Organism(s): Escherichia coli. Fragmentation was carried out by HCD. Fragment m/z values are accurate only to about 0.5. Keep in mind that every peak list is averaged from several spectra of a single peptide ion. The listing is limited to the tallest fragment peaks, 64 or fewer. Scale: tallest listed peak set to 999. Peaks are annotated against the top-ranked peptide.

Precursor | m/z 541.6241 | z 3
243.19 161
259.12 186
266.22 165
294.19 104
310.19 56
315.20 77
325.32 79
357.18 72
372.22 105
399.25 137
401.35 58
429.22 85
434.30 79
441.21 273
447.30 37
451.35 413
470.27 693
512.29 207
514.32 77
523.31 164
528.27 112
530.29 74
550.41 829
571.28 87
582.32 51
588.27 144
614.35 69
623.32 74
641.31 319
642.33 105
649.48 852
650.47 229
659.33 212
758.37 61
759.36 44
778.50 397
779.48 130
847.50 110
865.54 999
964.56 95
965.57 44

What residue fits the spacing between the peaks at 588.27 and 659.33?
That is a gap of 71.06, so it matches alanine (A) (residue mass 71.04).

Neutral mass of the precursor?
The m/z less the proton mass (1.00728), all multiplied by 3, is 1621.850 Da.

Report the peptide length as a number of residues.
Length: 15 residues.

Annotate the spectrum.
266.22 y2 +L[+6.0201]K | 451.35 y4 +NA | 550.41 y5 +V | 649.48 y6 +V | 325.32 y6++ | 778.50 y7 +E | 865.54 y8 +S | 964.56 y9 +V | 588.27 b5 | 659.33 b6 +A | 758.37 b7 +V | 434.30 y4-NH3 | 847.50 y8-H2O | 441.21 b4-H2O | 571.28 b5-NH3 | 641.31 b6-H2O | 528.27 b10-H2O++ | 642.33 b6-H2O 13C | 650.47 y6 13C | 779.48 y7 13C | 965.57 y9 13C

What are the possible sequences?
ESIEEAVSEVVNAL[+6.0201]K
Reliability: firm, 99%
Alternative assignments: none

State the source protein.
Energy-dependent translational throttle protein EttA (ettA, P0A9W3), residues 88 to 102.

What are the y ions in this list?
y2, y4, y5, y6, y7, y8 and y9.

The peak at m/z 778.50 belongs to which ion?
m/z: 778.50 | Ion: y7 | Description: the last 7 residues (EVVNALK), charge 1+